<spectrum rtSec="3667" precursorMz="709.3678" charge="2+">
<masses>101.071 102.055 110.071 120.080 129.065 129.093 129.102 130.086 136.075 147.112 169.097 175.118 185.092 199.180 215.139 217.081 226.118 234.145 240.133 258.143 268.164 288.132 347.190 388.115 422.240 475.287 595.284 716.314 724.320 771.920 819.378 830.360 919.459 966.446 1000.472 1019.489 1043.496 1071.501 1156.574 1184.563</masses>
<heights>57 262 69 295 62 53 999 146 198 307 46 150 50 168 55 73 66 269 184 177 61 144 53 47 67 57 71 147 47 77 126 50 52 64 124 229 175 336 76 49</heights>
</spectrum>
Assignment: TDRIDDNLGAISK
Confidence: 99%
Modifications: none
Molecular formula: C58H100N18O23
Error: +0.1 ppm
Backbone bonds with an ion: 8 of 12
From protein: Adk (MEDL_29459, A0A8S3S612)
Protein's organism: Mytilus edulis
Ions assigned:
129.102  y1-H2O
1071.501  b10
147.112  y1
234.145  y2
716.314  b6
130.086  y1-NH3
1000.472  b9
217.081  b2
475.287  y5
830.360  b7

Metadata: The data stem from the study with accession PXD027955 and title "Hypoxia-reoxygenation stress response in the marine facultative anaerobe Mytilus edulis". The sample is from Mytilus edulis. Conditions of this sample: material: digestive gland mitochondria; extract: phosphoprotein enrichment; treatment: hypoxia-reoxygenation (10 min anoxia, 15 min reoxygenation). Digestion was done with trypsin. The instrument was Q Exactive.